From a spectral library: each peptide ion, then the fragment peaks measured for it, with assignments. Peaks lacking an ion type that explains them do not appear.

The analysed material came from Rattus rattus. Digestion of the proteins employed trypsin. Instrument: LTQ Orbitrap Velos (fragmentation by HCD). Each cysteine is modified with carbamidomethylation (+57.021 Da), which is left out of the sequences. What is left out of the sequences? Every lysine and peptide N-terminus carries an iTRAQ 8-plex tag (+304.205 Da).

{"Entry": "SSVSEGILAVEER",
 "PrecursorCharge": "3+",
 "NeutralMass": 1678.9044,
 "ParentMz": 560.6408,
 "mz": [102.055, 112.087, 143.118, 157.108, 157.134, 158.092, 171.113, 175.119, 185.129, 187.071, 189.087, 199.071, 199.181, 201.123, 217.082, 227.175, 229.118, 231.097, 241.082, 256.093, 259.093, 274.103, 284.197, 286.152, 287.135, 300.155, 304.162, 305.209, 355.234, 392.241, 415.194, 416.176, 433.204, 451.277, 461.263, 479.273, 515.247, 532.274, 550.348, 578.342, 586.281, 603.310, 637.381, 647.363, 665.374, 699.371, 716.394, 766.424, 776.407, 794.416, 829.477, 833.431, 834.423, 851.439, 886.501, 936.527, 964.523, 1102.582],
 "intensity": [23, 8, 37, 3, 15, 30, 20, 85, 21, 5, 10, 12, 5, 10, 20, 5, 14, 5, 5, 5, 9, 18, 12, 5, 18, 9, 84, 8, 5, 38, 4, 9, 21, 14, 65, 72, 4, 51, 24, 42, 4, 100, 4, 34, 25, 3, 77, 7, 8, 23, 7, 13, 3, 95, 18, 8, 19, 3],
 "assignment": ["imm(E)", "imm(R-NH3)", "internal-GI-CO", "y1-H2O", "internal-LA-CO", "y1-NH3", "internal-GI", "y1", "internal-LA", "internal-EG", "internal-SE-CO", "internal-SE-H2O", "internal-IL-CO", "internal-VE-CO", "internal-SE", "internal-IL", "internal-VE", "internal-EE-CO", "internal-EE-H2O", "internal-SEG-H2O", "internal-EE", "internal-SEG", "internal-GIL", "y2-H2O", "y2-NH3", "internal-EGI", "y2", "cleaved tag", "internal-GILA", "b1", "y3-H2O", "y3-NH3", "y3", "a2", "b2-H2O", "b2", "y4-NH3", "y4", "a3", "b3", "y5-NH3", "y5", "a4", "b4-H2O", "b4", "y6-NH3", "y6", "a5", "b5-H2O", "b5", "y7", "b6-H2O", "b6-H2O 13C", "b6", "y8", "a7", "b7", "y10"]}
Posterior probability: 99%

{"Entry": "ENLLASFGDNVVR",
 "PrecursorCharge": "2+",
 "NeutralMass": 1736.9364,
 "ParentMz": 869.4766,
 "mz": [102.055, 112.087, 158.092, 175.119, 257.161, 274.188, 287.099, 292.130, 305.208, 313.187, 320.124, 341.218, 373.256, 386.166, 406.257, 407.156, 434.168, 434.253, 470.274, 487.299, 520.300, 531.272, 548.295, 633.384, 661.379, 774.463],
 "intensity": [6, 12, 34, 100, 28, 13, 15, 7, 5, 5, 15, 11, 6, 9, 8, 6, 7, 53, 16, 40, 12, 9, 67, 17, 33, 7],
 "assignment": ["imm(E)", "imm(R-NH3)", "y1-NH3", "y1", "y2-NH3", "y2", "internal-GDN", "internal-SFG", "cleaved tag", "internal-NVV", "internal-FGD", "internal-NLL", "y3", "internal-GDNV", "a1", "internal-SFGD", "internal-FGDN", "b1", "y4-NH3", "y4", "a2", "b2-NH3", "b2", "a3", "b3", "b4"]}
Posterior probability: 99%